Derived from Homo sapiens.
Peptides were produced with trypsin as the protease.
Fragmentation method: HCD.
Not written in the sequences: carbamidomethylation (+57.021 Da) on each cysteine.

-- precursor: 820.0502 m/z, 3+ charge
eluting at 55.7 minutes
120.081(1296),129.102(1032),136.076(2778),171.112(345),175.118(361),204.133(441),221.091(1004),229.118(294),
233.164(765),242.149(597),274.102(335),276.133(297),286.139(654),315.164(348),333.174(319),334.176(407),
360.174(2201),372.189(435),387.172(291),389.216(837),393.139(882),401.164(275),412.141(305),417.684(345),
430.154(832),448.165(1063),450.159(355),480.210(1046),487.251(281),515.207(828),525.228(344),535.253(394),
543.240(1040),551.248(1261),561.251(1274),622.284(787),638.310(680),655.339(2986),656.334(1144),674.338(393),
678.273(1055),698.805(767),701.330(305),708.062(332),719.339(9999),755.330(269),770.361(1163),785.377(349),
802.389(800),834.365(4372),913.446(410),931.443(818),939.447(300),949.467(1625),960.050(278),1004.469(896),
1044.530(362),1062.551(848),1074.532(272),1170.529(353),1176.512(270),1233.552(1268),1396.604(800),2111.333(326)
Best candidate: SSTGDIIQFIYGGDGLDPAAM[Oxidation]EGK
Est. probability: 99%
Modified residues: oxidation on M21; Chemical formula: C106H164N26O39S; Intensity explained: 87%; Bonds covered: 16 of 23; From protein: DNA-directed RNA polymerase III subunit RPC1 (POLR3A, O14802); Position in protein: 892-915; Protein's organism: Homo sapiens; Neutral mass: 2457.129 Da; Order not shown by the fragments: S1-D5, G13-D14, G15-L16, G23-K24
Fragment annotation: 719.339 y7, 834.365 y8, 655.339 y7-CH4SO, 136.076 imm(Y), 360.174 y7 2+, 949.467 b9, 120.081 imm(F), 561.251 b6, 1233.552 y13, 551.248 y5, 770.361 y8-CH4SO, 656.334 b7-H2O, 448.165 b5, 480.210 y4, 543.240 b6-H2O, 129.102 y1-H2O, 221.091 internal YG, 1004.469 y10, 393.139 internal YGGD, 1062.551 b10, 389.216 internal IQF, 430.154 b5-H2O, 931.443 b9-H2O, 802.389 b8, 1396.604 y14, 622.284 y6, 698.805 y14 2+, 286.139 internal GDI, 242.149 internal IQ, 204.133 y2, 334.176 internal IYG, 674.338 b7, 1044.530 b10-H2O, 785.377 b8-NH3, 315.164 y3-H2O, 171.112 internal GL, 417.684 y8 2+, 274.102 internal TGD, 333.174 y3, 701.330 y7-H2O, 276.133 y5 2+, 229.118 internal DI, 387.172 internal PAAM[Oxidation], 487.251 y5-CH4SO, 401.164 internal DGLD, 1176.512 y12